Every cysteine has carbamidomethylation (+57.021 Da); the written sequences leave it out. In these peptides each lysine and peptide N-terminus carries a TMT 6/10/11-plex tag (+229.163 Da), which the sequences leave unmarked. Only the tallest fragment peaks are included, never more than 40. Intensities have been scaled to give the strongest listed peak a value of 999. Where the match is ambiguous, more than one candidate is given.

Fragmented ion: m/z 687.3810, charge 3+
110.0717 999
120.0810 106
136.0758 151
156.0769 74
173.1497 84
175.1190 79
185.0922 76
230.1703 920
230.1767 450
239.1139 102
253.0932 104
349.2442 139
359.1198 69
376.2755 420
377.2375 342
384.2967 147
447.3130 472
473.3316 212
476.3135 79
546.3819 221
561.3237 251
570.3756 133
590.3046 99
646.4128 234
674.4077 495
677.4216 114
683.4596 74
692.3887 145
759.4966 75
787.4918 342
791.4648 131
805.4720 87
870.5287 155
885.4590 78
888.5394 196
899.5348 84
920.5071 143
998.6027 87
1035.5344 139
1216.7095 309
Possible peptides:
1. FPSLLTHN(deam)ENMVAK [very strong, 99%]
Modified residues: deamidation on N8
Mass error: +1.6 ppm
Explained intensity: 72%
Cleavages seen: 12 of 13
Protein: Large ribosomal subunit protein uL1 (RPL10A, P62906)
Neutral mass: 2059.121 Da
Order taken from the database: P2-S3
Explained peaks:
- y1, 376.2755
- y2, 447.3130
- y3, 546.3819
- y4, 677.4216
- y5, 791.4648
- y6, 920.5071
- y7, 1035.5344
- b1, 377.2375
- b3, 561.3237
- b4, 674.4077
- b5, 787.4918
- b6, 888.5394
- b6-H2O, 870.5287
- a1, 349.2442
- a4, 646.4128
- a5, 759.4966
- internal-PS, 185.0922
- internal-TH, 239.1139
- internal-HN(deam), 253.0932
- internal-N(deam)EN, 359.1198
- imm. H, 110.0717
- imm. F, 120.0810
- tag ion, 230.1703

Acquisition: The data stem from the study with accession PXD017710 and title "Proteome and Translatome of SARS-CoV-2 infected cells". The material is from Homo sapiens. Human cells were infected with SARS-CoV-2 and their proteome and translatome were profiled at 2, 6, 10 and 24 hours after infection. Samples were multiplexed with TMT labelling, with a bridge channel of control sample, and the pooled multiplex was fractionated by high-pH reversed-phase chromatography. The sample: run type: fraction series; material: cells; fraction: 7. Protein digestion was performed with trypsin. For these measurements the instrument was Q Exactive HF and fragmentation was done by HCD.